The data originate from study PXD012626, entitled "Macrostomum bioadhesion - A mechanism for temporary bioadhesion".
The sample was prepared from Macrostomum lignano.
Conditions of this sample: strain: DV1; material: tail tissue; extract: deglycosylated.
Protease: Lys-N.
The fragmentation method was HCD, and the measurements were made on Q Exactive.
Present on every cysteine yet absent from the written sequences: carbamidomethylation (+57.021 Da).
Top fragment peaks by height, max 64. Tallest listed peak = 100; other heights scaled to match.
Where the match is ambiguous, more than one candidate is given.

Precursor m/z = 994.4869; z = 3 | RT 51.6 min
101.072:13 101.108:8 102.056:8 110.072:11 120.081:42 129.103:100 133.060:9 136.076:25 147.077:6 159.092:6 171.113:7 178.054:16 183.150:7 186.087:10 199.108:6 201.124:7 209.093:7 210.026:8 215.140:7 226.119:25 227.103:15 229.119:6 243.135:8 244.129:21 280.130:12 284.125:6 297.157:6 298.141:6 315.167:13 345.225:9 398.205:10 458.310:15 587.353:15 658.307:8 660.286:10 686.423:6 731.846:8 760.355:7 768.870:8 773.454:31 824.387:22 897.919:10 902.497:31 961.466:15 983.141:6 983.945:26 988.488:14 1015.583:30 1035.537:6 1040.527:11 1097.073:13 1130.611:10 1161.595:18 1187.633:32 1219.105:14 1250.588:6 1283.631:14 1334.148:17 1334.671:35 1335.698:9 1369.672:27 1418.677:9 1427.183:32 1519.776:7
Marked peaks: imm(Q) = 101.072 | a1 = 101.108 | imm(E) = 102.056 | imm(F) = 120.081 | int(GQ) = 186.087 | int(DI-CO) = 201.124 | int(EI-CO) = 215.140 | b2-H2O = 226.119 | b2-NH3 = 227.103 | int(DI) = 229.119 | int(EI) = 243.135 | b2 = 244.129 | b3-H2O = 297.157 | b3-NH3 = 298.141 | b3 = 315.167 | y3 = 345.225 | b4-H2O = 398.205 | y4 = 458.310 | y5 = 587.353 | b11(2+) = 658.307 | b6 = 660.286 | y6 = 686.423 | b12(2+) = 731.846 | b13(2+) = 760.355 | y7 = 773.454 | b14(2+) = 824.387 | b15(2+) = 897.919 | y8 = 902.497 | b17(2+) = 983.945 | p-H2O(3+) = 988.488 | y9 = 1015.583 | y18(2+) = 1040.527 | y19(2+) = 1097.073 | y10 = 1130.611 | y20(2+) = 1161.595 | y11 = 1187.633 | y21(2+) = 1219.105 | y22(2+) = 1283.631 | y23(2+) = 1334.148 | y24(2+) = 1369.672 | y25-NH3(2+) = 1418.677 | y25(2+) = 1427.183 | y14 = 1519.776
What it could be:
1. KDATEDEIREQFGQFGDIESVEIARV	99%
Modified residues: none | Matched intensity: 68% | Bonds covered: 21 of 25 | Neutral mass: 2980.439 Da | Stretches of unproven order: R9-Q11, A24-V26